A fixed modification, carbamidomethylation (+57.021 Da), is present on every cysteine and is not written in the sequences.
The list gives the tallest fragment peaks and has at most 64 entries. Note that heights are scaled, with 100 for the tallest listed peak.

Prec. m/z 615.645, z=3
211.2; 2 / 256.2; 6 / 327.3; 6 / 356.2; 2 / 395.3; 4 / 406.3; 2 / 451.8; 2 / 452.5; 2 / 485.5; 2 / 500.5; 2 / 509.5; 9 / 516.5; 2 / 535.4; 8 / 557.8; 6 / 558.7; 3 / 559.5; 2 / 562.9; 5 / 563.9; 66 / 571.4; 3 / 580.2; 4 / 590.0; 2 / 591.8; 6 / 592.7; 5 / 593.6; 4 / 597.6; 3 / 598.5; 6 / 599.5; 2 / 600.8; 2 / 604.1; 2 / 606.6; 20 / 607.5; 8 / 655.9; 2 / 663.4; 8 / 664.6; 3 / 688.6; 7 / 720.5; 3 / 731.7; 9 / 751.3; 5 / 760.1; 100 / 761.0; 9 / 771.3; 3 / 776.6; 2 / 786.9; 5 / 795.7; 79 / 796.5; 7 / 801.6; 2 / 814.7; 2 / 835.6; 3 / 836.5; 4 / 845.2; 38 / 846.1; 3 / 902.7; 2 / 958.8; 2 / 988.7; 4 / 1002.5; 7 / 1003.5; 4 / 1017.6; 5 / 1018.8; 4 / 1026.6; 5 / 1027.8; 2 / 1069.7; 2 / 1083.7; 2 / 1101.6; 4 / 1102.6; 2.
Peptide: GVVAGSKPEDELQETSAK (99%)
Chemical formula: C77H129N21O31; Calculated monoisotopic mass: 1843.9163 Da; Bonds covered: 8 of 17; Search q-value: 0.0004; Neutral mass: 1843.913 Da; Specificity: one end was not made by the enzyme; Order not shown by the fragments: G1-V2, S6-E11, Q13-E14, T15-S16, A17-K18
Fragment matches: 760.1 -> y14++; 795.7 -> y15++; 563.9 -> y16+++; 845.2 -> y16++; 731.7 -> y13++; 663.4 -> y6; 256.2 -> b3; 327.3 -> b4; 720.5 -> b14++; 664.6 -> y6 M+1; 776.6 -> y7; 814.7 -> b16++; 1069.7 -> b11; 406.3 -> y4

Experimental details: Taxonomy: Bacillus subtilis subsp. subtilis str. 168. Conditions of this sample: strain: 168 trp+; material: cells (intracellular proteins); extract: Lys-C digest; method: LTQ Orbitrap Elite, CID. Peptides were fragmented with CID. Fragment masses are of low resolution, good to about 0.5 m/z.